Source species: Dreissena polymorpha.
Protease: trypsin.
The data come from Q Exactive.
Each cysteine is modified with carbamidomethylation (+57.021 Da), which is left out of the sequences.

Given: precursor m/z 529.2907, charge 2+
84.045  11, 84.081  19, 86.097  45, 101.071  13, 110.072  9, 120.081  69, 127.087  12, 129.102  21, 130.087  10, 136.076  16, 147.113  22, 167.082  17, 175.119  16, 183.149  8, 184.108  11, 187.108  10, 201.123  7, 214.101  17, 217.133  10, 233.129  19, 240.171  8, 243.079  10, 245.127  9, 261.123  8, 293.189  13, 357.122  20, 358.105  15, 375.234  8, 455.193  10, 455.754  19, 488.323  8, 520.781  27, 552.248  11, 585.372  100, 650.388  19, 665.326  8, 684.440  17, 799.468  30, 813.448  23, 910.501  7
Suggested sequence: FPYYQLVK
Conf.: secure, 98%
Molecular formula: C54H76N10O12 | Calculated monoisotopic mass: 1056.5644 Da | Precursor mass error: +2.3 ppm | Explained intensity: 45% | Cleavages seen: 4 of 7 | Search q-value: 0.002 | Protein: Hypoxia up-regulated protein 1 (DPMN_127647, A0A9D4GY04) | Species: Dreissena polymorpha | Measured neutral mass: 1056.567 Da | Order not fixed by the main ion series: Y4-V7
Fragment ions:
m/z 84.045: Q-NH3 immonium
m/z 84.081: K-NH3 immonium
m/z 86.097: L/I immonium
m/z 101.071: Q immonium
m/z 120.081: F immonium
m/z 129.102: y(1)-H2O+
m/z 130.087: y(1)-NH3+
m/z 136.076: Y immonium
m/z 147.113: y(1)+
m/z 217.133: a(2)+
m/z 245.127: b(2)+
m/z 455.193: internal YYQ
m/z 455.754: y(7)++
m/z 650.388: y(5)+
m/z 665.326: internal PYYQL
m/z 813.448: y(6)+
m/z 910.501: y(7)+
Probably mixed in: QMDVPLLSR/2 at m/z 529.79, with y(1)+ 175.119, y(3)+ 375.234, y(5)+ 585.372, y(6)+ 684.440, y(7)+ 799.468